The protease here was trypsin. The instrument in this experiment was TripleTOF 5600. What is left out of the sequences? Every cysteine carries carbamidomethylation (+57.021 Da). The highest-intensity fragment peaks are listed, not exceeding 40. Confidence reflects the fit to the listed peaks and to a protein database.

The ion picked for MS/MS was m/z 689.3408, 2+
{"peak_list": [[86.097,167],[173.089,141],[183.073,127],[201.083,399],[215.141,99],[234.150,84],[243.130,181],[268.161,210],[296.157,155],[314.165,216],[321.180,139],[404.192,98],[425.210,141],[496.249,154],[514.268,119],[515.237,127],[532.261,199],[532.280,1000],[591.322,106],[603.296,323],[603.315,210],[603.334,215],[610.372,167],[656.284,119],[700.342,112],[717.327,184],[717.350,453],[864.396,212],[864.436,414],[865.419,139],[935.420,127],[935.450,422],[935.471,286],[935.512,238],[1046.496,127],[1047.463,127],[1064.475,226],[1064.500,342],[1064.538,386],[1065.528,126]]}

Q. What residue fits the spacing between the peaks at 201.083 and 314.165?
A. Here the gap is 113.082, a match for leucine or isoleucine (L/I) with its residue mass of 113.084.

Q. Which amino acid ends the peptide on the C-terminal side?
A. Residue: lysine (K).

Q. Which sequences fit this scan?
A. EAIEAFNAPNSSK
Estimated confidence: 99%
Competing matches: none found

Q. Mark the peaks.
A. 532.280 = y5, 717.350 = y7, 935.450 = y9, 864.436 = y8, 201.083 = b2, 1064.500 = y10, 314.165 = b3, 603.315 = y6, 86.097 = imm(L/I), 296.157 = b3-18, 496.249 = b5-18, 173.089 = a2, 425.210 = b4-18, 321.180 = y3, 515.237 = y5-17, 1047.463 = y10-17, 183.073 = b2-18, 1046.496 = y10-18, 514.268 = y5-18, 404.192 = int. AFNA

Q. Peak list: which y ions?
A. y3, y5, y6, y7, y8, y9 and y10.